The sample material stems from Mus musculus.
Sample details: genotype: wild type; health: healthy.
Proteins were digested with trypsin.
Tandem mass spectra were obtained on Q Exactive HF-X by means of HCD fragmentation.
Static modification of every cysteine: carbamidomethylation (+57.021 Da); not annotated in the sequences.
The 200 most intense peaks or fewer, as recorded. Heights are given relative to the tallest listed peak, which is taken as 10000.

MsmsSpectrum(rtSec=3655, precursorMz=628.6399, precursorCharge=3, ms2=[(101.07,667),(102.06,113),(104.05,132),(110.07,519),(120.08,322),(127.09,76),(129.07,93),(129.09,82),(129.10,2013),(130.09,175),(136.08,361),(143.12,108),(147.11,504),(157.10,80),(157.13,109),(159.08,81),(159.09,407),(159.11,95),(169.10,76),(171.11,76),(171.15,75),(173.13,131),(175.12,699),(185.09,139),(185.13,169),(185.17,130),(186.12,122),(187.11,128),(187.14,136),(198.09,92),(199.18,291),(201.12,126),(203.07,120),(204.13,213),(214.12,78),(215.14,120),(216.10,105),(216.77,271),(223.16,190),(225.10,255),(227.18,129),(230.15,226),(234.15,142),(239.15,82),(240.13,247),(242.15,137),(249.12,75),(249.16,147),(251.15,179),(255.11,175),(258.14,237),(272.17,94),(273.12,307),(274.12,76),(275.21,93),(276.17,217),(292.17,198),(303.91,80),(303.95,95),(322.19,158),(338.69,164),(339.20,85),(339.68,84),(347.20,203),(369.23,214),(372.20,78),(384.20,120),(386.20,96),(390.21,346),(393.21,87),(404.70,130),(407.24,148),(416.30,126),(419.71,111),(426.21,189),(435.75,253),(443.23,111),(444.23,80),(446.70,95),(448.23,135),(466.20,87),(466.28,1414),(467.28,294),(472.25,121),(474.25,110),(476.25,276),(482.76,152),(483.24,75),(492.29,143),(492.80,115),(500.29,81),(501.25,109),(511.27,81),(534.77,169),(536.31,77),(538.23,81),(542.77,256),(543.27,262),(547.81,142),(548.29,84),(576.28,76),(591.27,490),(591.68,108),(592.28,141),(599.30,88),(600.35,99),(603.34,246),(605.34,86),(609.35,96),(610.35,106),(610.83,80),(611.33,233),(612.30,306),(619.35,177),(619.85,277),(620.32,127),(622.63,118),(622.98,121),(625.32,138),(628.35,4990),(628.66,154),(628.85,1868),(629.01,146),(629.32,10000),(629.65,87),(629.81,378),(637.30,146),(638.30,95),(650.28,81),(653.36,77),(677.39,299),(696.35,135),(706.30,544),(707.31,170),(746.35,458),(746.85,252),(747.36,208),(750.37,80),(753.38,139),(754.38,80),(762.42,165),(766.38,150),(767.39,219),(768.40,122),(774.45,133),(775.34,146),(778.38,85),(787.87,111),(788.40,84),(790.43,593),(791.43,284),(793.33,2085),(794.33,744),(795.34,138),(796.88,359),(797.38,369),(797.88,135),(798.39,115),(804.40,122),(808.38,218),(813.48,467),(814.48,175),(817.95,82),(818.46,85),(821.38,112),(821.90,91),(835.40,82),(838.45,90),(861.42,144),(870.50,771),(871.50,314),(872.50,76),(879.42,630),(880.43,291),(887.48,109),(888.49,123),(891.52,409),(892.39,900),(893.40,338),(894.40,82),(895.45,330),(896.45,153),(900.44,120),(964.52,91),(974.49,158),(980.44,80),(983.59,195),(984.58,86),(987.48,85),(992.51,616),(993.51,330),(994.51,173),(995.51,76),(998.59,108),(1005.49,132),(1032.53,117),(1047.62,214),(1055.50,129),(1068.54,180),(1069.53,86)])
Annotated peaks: 175.12 (y1 +R) | 276.17 (y2 +T) | 347.20 (y3 +A) | 476.25 (y4 +E) | 591.27 (y5 +D) | 706.30 (y6 +D) | 793.33 (y7 +S) | 446.70 (y8^2+ +V) | 1005.49 (y9 +L) | 230.15 (b2 +TK) | 808.38 (b8) | 404.70 (b8^2+) | 879.42 (b9 +A) | 992.51 (b10 +L) | 987.48 (y9-18) | 861.42 (b9-18) | 974.49 (b10-18) | 964.52 (a10) | 622.63 (parent-18^3+) | 102.06 (imm E) | 120.08 (imm F) | 592.28 (y5 iso1) | 707.31 (y6 iso1) | 794.33 (y7 iso1) | 795.34 (y7 iso2) | 880.43 (b9 iso1) | 993.51 (b10 iso1) | 994.51 (b10 iso2) | 995.51 (b10 iso3)
Best match: TKFGSTADALVSDDEATR (99%)
Precursor error: +3.7 ppm | Explained intensity: 17% | Backbone bonds with an ion: 11 of 17 | Protein's organism: Mus musculus | Neutral mass: 1882.898 Da | Stretches of unproven order: T1-K2, F3-D8